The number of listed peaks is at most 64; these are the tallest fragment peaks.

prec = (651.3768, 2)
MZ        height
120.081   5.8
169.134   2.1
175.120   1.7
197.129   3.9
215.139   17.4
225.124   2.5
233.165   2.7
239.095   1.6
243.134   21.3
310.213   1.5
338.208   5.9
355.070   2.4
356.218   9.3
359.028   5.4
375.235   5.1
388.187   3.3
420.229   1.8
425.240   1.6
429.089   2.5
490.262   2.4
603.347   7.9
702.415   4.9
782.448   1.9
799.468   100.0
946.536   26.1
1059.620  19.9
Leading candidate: EILFPVLDVTR (prob. 99%)
Error: -0.0 ppm | Share of listed intensity explained: 92% | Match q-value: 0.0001 | Observed mass: 1300.739 Da | Residues whose order the peaks leave open: E1-I2, V9-T10
Matched peaks: 799.468: y7, 946.536: y8, 243.134: b2, 1059.620: y9, 215.139: a2, 356.218: b3, 603.347: y5, 338.208: b3-H2O, 120.081: F immonium, 375.235: y3, 702.415: y6, 197.129: internal PV, 225.124: b2-H2O, 490.262: y4, 169.134: internal PV-CO, 782.448: y7-NH3, 175.120: y1, 425.240: internal PVLD, 310.213: internal PVL

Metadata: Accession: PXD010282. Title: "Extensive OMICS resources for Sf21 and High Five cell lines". Organisms in this study: Spodoptera frugiperda and Trichoplusia ni. The sample: strain: High Five; material: cells; extract: tryptic peptides, high pH reversed-phase prefractionated; method: MaxQuant Andromeda peak list, HCD FTMS. For digestion, trypsin was used. Note that fragments of known charge are reported as if singly charged.